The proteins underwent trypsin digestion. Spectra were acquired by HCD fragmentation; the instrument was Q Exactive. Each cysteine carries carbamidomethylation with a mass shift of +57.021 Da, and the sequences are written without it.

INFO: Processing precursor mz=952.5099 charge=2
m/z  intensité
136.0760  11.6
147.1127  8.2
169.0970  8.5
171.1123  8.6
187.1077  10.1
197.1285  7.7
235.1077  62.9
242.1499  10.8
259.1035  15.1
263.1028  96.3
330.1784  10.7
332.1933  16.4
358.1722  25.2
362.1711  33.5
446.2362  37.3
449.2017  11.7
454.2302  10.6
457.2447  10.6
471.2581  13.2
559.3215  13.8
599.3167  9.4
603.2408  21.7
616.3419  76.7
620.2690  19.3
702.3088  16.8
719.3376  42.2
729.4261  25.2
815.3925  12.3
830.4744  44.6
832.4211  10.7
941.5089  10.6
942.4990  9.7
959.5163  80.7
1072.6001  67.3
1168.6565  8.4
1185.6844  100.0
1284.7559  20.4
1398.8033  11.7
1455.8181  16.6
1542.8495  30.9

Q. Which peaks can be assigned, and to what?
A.
147.1127: y1 +K
332.1933: y3 +GQ
446.2362: y4 +N
559.3215: y5 +L
616.3419: y6 +G
729.4261: y7 +I
830.4744: y8 +T
959.5163: y9 +E
1072.6001: y10 +I
1185.6844: y11 +L
1284.7559: y12 +V
1398.8033: y13 +N
1455.8181: y14 +G
1542.8495: y15 +S
263.1028: b2 +DF
362.1711: b3 +V
449.2017: b4 +S
620.2690: b6 +GN
719.3376: b7 +V
832.4211: b8 +L
599.3167: y6-NH3
941.5089: y9-H2O
471.2581: y9-H2O++
1168.6565: y11-NH3
603.2408: b6-NH3
702.3088: b7-NH3
815.3925: b8-NH3
235.1077: a2
169.0970: int VS-H2O
171.1123: int IG
187.1077: int VS
259.1035: int SGN
358.1722: int VSGN

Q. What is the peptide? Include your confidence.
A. DFVSGNVLIETIGLNGQK
Confidence: 99%
Other contenders: none close

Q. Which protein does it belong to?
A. Apolipophorin (PSYICH_LOCUS3168, A0A9P0CET2), residues 1005 to 1022.

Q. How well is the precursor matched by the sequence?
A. With a calculated m/z of 952.5098, the error comes to +0.1 ppm.

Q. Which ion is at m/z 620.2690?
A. The annotation at m/z 620.2690 is b6, which stands for the first 6 residues (DFVSGN), charge 1+.

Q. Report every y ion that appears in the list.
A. y1, y3, y4, y5, y6, y7, y8, y9, y10, y11, y12, y13, y14 and y15.